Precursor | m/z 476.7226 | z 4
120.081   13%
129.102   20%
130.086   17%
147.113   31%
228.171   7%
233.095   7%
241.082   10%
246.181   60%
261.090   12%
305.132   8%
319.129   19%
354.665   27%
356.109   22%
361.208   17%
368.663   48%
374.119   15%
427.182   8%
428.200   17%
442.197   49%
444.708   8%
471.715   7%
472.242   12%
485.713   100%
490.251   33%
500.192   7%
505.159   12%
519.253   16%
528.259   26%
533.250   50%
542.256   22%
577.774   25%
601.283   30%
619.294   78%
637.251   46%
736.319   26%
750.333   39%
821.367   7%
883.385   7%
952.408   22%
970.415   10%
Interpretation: M(ox)SHQHVFSLAMEEDVK - 99%
Monoisotopic mass: 1902.8604 Da; Explained intensity: 87%; Species: Homo sapiens; Order not shown by the fragments: M1-Q4
Interpreted peaks:
immonium F: 120.081
y1-H2O: 129.102
y1-NH3: 130.086
y1: 147.113
y2-H2O: 228.171
internal ME-CO: 233.095
y2: 246.181
internal ME: 261.090
b5++: 319.129
internal EED-H2O: 356.109
y3: 361.208
b6++: 368.663
internal EED: 374.119
b7++: 442.197
y4-H2O: 472.242
b8++: 485.713
y4: 490.251
b4: 500.192
internal MEED: 505.159
b9-H2O++: 533.250
b9++: 542.256
b10++: 577.774
y5-H2O: 601.283
y5: 619.294
b5: 637.251
b6: 736.319
y6: 750.333
y7: 821.367
b7: 883.385
b8-H2O: 952.408
b8: 970.415

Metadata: The sample under study is from Homo sapiens. The digest was prepared with trypsin. Peptide fragmentation: HCD.